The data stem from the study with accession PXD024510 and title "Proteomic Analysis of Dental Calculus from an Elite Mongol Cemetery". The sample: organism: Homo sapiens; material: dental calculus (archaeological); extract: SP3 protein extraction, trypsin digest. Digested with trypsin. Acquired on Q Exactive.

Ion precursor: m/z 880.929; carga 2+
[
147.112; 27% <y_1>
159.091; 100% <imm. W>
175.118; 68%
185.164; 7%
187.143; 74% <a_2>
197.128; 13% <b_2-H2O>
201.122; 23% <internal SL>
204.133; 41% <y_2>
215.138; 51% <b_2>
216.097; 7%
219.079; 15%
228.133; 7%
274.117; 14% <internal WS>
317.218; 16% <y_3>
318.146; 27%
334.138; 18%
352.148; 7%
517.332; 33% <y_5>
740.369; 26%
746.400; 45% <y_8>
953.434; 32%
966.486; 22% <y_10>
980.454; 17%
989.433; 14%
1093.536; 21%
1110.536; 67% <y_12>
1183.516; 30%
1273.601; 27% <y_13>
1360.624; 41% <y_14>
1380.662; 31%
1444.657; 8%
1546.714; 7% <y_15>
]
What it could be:
1. TIWSYGSGYGGN[+0.9840]SLLGK - 95%
Modified residues: deamidation on N12
Formula: C80H117N19O26
Order taken from the database: T1-I2, G6-S7, G8-Y9, G10-N12, S13-L14